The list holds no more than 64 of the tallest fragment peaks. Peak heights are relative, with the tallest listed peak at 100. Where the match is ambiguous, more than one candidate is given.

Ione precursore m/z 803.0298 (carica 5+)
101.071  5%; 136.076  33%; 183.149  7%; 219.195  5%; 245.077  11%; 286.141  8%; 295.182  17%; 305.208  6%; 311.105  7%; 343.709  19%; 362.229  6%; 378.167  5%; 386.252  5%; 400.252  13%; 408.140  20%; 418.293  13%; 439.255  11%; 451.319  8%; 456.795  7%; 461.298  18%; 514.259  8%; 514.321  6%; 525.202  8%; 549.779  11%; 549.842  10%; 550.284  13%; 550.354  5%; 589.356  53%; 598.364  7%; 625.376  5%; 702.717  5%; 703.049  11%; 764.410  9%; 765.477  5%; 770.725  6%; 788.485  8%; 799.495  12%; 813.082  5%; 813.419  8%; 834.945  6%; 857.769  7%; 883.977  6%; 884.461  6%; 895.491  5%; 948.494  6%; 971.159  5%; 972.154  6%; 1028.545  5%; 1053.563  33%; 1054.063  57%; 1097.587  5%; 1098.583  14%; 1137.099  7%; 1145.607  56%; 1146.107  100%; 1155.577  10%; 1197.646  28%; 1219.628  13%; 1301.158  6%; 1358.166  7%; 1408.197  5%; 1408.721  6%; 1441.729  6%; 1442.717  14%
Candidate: (itraq8)-GVQPLLDAVVDYM(ox)PSPLEVEAIRGIDEADQPVVR
Probability: 0.90
Modifications: an iTRAQ 8-plex tag on the N-terminus and oxidation on M13
Monoisotopic mass: 4010.0977 Da
Intensity explained: 56%
Bonds covered: 11 of 33
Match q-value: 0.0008
From protein: Elongation factor G, mitochondrial (PHATRDRAFT_11189, B7FVU7)
Residues: 296-329
Precursor neutral mass: 4010.113 Da
Residues the ladder does not order: P4-L5, L6-V10, D11-Y12, P14-S15, P16-L17, V19-D29, Q30-R34
Annotation: 101.071 (immonium Q), 136.076 (immonium Y), 286.141 (internal-DAV), 362.229 (b1), 378.167 (internal-VDY), 439.255 (internal-PLLD), 461.298 (b2), 525.202 (internal-VDYM(ox)), 589.356 (b3), 598.364 (y5), 702.717 (y19(3+)), 703.049 (y19(3+) iso1), 799.495 (b5), 813.082 (y22(3+)), 813.419 (y22(3+) iso1), 883.977 (y16(2+)), 948.494 (y17(2+)), 1053.563 (y19(2+)), 1054.063 (y19(2+) iso1), 1137.099 (y21-17(2+)), 1145.607 (y21(2+)), 1146.107 (y21(2+) iso1), 1358.166 (y24(2+))

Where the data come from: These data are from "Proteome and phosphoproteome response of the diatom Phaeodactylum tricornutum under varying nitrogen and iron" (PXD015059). The biological source of the sample is Phaeodactylum tricornutum. Recorded for this sample: material: cells. The digesting enzyme was trypsin. Data were collected on LTQ Orbitrap Velos.